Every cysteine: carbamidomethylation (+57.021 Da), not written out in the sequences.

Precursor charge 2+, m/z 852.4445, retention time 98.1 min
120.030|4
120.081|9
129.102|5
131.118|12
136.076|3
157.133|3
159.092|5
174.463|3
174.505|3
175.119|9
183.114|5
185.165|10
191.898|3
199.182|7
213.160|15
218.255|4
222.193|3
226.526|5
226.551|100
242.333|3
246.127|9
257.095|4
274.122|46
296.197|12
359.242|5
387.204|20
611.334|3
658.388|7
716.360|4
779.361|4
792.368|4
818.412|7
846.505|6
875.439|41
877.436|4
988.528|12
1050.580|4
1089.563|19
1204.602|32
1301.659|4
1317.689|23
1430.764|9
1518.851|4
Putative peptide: LCLIDTIGCGLEALR (secure)
Formula: C72H126N20O23S2 | Backbone bonds with an ion: 10 of 14 | Order not shown by the fragments: L1-C2, G10-E12, A13-L14
Interpreted peaks: 175.119: y1, 359.242: y3, 658.388: y6, 818.412: y7, 875.439: y8, 988.528: y9, 1089.563: y10, 1204.602: y11, 1317.689: y12, 1430.764: y13, 274.122: b2, 387.204: b3, 716.360: b6, 246.127: a2

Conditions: Source species: Fomitopsis pinicola. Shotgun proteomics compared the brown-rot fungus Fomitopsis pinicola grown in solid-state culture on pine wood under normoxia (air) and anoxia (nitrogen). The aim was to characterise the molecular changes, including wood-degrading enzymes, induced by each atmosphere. Proteins run briefly into SDS-PAGE, excised as a single band, trypsin digested; peptides analysed by LC-MS/MS on an Orbitrap (Q-Exactive HF / Exploris 480). Digest: trypsin. Instrument: Orbitrap Exploris 480.